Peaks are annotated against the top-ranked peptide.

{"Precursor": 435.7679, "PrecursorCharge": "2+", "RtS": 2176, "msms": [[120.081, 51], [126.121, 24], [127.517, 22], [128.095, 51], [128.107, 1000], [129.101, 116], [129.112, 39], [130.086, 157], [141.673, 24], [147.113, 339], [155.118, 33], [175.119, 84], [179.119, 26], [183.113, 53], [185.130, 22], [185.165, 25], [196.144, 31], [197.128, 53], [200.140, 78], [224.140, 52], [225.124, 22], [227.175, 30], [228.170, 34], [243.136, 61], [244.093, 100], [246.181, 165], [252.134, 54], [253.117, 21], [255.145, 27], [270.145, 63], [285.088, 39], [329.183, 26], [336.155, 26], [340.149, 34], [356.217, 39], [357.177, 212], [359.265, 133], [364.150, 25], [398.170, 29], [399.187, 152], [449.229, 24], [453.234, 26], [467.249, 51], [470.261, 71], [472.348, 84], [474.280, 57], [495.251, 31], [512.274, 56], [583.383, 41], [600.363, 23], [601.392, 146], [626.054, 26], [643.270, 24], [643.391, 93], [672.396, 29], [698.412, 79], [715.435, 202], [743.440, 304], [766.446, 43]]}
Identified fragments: 147.113 = y1 | 246.181 = y2 | 359.265 = y3 | 472.348 = y4 | 601.392 = y5 | 715.435 = y6 | 270.145 = b2 | 399.187 = b3 | 512.274 = b4 | 129.101 = y1-H2O | 130.086 = y1-NH3 | 228.170 = y2-H2O | 583.383 = y5-H2O | 698.412 = y6-NH3 | 252.134 = b2-H2O | 253.117 = b2-NH3 | 128.107 = a1 | 225.124 = int(EL-H2O) | 227.175 = int(LL) | 243.136 = int(EL) | 244.093 = int(NE) | 356.217 = int(ELL) | 357.177 = int(NEL) | 470.261 = int(NELL) | 129.112 = a1 M+1
Ranked matches:
1. [+42.0106]-LNELLVK (confidence 85%)
PTMs: acetylation on the N-terminus
Chemical formula: C40H71N9O12
Calculated monoisotopic mass: 869.5222 Da
Error: -1.1 ppm
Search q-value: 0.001
Protein match: Heat shock protein 75 kDa, mitochondrial (TRAP1, Q12931)
Protein positions: 693-699
Protein's organism: Homo sapiens
Observed mass: 869.521 Da
Order not fixed by the main ion series: none

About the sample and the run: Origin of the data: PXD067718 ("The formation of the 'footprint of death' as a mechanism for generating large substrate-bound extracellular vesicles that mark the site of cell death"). The sample is from Homo sapiens. Recorded for this sample: strain: A431; treatment: BH3-mimetic cocktail (ABT-737 plus S63845); dose: 2.5 µM ABT-737, 0.5 µM S63845. Proteins were cut into peptides with trypsin. Acquisition: HCD on Orbitrap Eclipse.